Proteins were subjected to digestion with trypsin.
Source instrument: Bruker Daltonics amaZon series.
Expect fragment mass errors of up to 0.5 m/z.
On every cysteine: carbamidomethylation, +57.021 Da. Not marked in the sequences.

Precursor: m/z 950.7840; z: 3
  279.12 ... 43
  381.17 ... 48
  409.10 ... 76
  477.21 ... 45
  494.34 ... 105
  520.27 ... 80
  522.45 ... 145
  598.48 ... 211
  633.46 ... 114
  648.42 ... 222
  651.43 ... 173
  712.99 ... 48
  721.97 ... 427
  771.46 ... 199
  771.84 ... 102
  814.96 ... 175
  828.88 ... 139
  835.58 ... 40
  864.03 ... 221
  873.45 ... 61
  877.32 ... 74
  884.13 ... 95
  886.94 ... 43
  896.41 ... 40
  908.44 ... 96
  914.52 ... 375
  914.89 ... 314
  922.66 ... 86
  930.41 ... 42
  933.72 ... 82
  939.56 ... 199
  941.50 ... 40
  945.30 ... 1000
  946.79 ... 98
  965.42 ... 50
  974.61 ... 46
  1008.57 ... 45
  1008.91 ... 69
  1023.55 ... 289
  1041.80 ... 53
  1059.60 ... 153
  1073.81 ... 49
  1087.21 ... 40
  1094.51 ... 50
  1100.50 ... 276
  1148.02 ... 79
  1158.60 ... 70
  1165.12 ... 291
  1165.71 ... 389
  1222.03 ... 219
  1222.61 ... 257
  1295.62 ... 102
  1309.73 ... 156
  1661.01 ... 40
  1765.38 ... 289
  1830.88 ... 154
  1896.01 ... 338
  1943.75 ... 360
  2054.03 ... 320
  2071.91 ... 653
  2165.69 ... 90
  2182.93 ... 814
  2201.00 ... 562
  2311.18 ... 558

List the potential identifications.
GFGFIEQEDGNDVFVHHSAINASGFR (confidence 99%)

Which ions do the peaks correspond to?
409.10 -> b4, 494.34 -> a5, 520.27 -> y5-NH3, 522.45 -> b5, 633.46 -> b6-H2O or y6-H2O, 648.42 -> y12++ or y18+++, 651.43 -> y6 or b6, 712.99 -> y13-H2O++, 721.97 -> y13++, 771.46 -> y14++, 814.96 -> y22+++, 828.88 -> y15++, 835.58 -> y8, 864.03 -> y23+++, 896.41 -> b16++, 908.44 -> b8, 914.52 -> y17++, 922.66 -> y9, 965.42 -> b17++, 1008.91 -> b18++, 1023.55 -> b9, 1041.80 -> y10-H2O, 1059.60 -> y10, 1100.50 -> y20++ or b20++, 1165.12 -> y21++, 1222.03 -> y22++, 1309.73 -> b12, 2071.91 -> y19

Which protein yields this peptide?
Major cold shock protein (cspA4, A0A975GVI8), residues 14 to 39.

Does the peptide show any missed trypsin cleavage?
No missed sites.

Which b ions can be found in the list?
b4, b5, b8, b9, b12, b16, b17 and b18.

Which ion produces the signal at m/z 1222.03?
At m/z 1222.03 the ion is y22++, which denotes the last 22 residues (IEQEDGNDVFVHHSAINASGFR), charge 2+.